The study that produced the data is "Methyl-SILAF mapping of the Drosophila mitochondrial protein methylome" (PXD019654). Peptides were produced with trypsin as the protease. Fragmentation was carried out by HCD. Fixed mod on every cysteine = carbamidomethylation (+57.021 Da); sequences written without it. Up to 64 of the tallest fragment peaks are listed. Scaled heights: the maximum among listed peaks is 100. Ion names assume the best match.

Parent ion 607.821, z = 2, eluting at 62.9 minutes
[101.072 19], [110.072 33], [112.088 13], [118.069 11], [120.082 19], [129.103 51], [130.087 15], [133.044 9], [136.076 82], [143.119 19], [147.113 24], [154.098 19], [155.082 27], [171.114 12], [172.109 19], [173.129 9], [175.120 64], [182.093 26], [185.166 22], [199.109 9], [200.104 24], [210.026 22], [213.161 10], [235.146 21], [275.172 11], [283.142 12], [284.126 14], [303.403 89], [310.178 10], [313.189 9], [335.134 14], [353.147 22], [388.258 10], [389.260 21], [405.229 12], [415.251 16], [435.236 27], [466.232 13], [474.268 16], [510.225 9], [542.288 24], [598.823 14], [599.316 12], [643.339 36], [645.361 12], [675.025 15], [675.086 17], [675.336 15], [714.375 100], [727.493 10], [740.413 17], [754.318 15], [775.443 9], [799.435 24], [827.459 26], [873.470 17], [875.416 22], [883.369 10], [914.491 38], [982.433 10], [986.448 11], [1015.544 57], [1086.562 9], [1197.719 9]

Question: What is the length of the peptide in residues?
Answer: Peptide length = 11 residues.

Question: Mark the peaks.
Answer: 175.120 (y1+ +R), 405.229 (y3+ +MV), 542.288 (y4+ +H), 643.339 (y5+ +T), 714.375 (y6+ +A), 827.459 (y7+ +I), 914.491 (y8+ +S), 1015.544 (y9+ +T), 200.104 (b2+ +QA), 182.093 (b2-H2O+), 283.142 (b3-H2O+), 284.126 (b3-NH3+), 101.072 (a1+), 172.109 (a2+), 110.072 (imm(H)), 112.088 (imm(R-NH3))

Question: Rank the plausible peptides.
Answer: QATSIATHMVR, probability 99%

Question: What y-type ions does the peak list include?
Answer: y1, y3, y4, y5, y6, y7, y8 and y9.